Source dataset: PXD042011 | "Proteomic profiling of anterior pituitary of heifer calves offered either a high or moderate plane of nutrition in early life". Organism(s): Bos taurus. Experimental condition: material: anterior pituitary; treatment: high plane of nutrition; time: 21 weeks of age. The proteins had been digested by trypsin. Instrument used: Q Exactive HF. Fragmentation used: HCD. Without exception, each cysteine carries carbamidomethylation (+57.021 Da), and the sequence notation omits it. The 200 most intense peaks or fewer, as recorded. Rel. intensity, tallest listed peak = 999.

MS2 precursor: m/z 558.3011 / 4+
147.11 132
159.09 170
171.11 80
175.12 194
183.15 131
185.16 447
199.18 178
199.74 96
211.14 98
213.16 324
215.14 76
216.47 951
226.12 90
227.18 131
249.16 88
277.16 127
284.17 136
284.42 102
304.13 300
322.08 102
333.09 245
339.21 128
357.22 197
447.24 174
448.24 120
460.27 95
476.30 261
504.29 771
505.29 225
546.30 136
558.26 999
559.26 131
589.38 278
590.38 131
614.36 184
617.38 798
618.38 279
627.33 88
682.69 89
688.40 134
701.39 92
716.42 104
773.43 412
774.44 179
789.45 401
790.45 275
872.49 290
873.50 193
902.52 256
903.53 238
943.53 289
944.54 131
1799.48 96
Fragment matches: 147.11 (y1), 284.17 (y2), 447.24 (y3), 546.30 (y4), 773.43 (y7), 872.49 (y8), 943.53 (y9), 357.22 (b3), 504.29 (b4), 617.38 (b5), 476.30 (a4), 589.38 (a5), 226.12 (internal-AGP), 333.09 (internal-CGD), 505.29 (b4 isotope), 590.38 (a5 isotope), 618.38 (b5 isotope), 774.44 (y7 isotope), 873.50 (y8 isotope)
Plausible peptides:
* RVTFLCGDAGPLAVGAVVYHK [firm]
Mods: only the fixed ones
Precursor mass error: +1.1 ppm
Intensity explained: 42%
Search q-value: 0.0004
Protein match: LanC-like protein 2 (LANCL2, A0AAF6DMH4)
Species: Bos taurus
Order taken from the database: R1-T3, C6-L12, G15-V17